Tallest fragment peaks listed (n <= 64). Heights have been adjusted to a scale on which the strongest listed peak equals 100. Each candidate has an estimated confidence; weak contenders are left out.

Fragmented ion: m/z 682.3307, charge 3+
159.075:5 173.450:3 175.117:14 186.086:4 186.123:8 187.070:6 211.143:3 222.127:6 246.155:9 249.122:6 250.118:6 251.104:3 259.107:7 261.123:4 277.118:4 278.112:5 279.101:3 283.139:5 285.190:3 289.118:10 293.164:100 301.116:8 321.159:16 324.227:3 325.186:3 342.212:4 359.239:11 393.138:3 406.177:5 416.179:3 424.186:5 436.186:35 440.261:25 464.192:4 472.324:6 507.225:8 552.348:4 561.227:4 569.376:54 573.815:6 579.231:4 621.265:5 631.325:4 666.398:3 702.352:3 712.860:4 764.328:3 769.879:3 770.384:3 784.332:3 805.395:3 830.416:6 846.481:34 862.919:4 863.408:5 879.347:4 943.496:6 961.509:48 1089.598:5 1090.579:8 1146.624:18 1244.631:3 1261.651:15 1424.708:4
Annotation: 175.117 = y(1) +R, 246.155 = y(2) +A, 359.239 = y(3) +L, 472.324 = y(4) +L, 569.376 = y(5) +P, 285.190 = y(5)^2, 342.212 = y(6)^2 +N, 846.481 = y(7) +Y, 961.509 = y(8) +D, 1089.598 = y(9) +K, 1146.624 = y(10) +G, 573.815 = y(10)^2, 1261.651 = y(11) +D, 631.325 = y(11)^2, 1424.708 = y(12) +Y, 712.860 = y(12)^2, 769.879 = y(13)^2 +N, 805.395 = y(14)^2 +A, 862.919 = y(15)^2 +D, 321.159 = b(2) +(+26)-FF, 436.186 = b(3) +D, 507.225 = b(4) +A, 621.265 = b(5) +N, 784.332 = b(6) +Y, 552.348 = y(5)-NH3, 666.398 = y(6)-NH3, 943.496 = y(8)-H2O, 1244.631 = y(11)-NH3, 293.164 = a(2), 159.075 = int. DA-CO, 186.086 = int. AN, 186.123 = int. GK, 187.070 = int. DA, 211.143 = int. PL, 250.118 = int. NY-CO, 278.112 = int. NY, 301.116 = int. DAN, 324.227 = int. PLL, 325.186 = int. NPL, 393.138 = int. NYD, 416.179 = int. DGKD, 770.384 = y(13)^2 M+1
Top candidate: (+26)-FFDANYDGKDYNPLLAR (very likely)
Explained intensity: 80%
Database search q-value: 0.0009
Source protein: Microtubule-associated protein RP/EB family member 3 (Mapre3, Q6PER3)
Observed mass: 2043.970 Da
Order taken from the database: F1-F2

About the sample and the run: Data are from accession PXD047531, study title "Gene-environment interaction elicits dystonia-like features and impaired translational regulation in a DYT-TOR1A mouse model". Sample origin: Mus musculus. The study tests whether a peripheral nerve crush injury triggers dystonia-like movement in mice carrying the DYT-TOR1A knock-in mutation, compared with wild-type mice. Cortex, striatum and cerebellum from injured and naive animals were profiled by proteomics as part of a multi-omic analysis. Digestion enzyme: trypsin. Acquired on Orbitrap Fusion with HCD.